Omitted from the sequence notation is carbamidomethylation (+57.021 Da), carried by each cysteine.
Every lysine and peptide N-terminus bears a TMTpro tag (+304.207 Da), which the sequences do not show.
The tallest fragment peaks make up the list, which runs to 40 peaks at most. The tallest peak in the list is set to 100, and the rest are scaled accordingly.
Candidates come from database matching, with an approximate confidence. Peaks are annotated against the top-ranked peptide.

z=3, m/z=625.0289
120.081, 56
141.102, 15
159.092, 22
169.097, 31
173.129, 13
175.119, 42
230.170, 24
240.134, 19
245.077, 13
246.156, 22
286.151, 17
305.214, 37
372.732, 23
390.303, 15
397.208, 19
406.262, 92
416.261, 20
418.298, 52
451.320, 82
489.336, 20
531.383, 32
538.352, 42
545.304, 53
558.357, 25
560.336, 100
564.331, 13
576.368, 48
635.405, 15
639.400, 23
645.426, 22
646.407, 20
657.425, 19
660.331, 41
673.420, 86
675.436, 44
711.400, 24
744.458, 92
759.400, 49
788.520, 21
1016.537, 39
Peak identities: 175.119 is y1, 245.077 is int. DE, 286.151 is y2-17, 305.214 is intact tag, 406.262 is b1, 416.261 is y3, 545.304 is y4, 560.336 is b3, 645.426 is a4, 660.331 is y5, 673.420 is b4, 744.458 is b5, 759.400 is y6, 1016.537 is y9
Putative peptide: TPGLALGSLVDEIQR
How sure: 99%
Modified residues: only the fixed ones | Chemical formula: C76[13C]7H142N20[15N]2O26 | Precursor error: +0.4 ppm | Backbone bonds with an ion: 10 of 14 | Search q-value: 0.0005 | Source protein: Peroxisomal bifunctional enzyme (Ehhadh, P07896) | Protein positions: 70-84 | Observed mass: 1872.065 Da | Cleavage: one end was not made by the enzyme

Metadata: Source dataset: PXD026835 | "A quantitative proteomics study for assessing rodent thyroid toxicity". Organism: Rattus norvegicus. The sample: strain: Wistar (RjHan:WI), male; material: liver; fraction: 2. Proteins were subjected to digestion with trypsin. These are HCD spectra acquired on Q Exactive HF.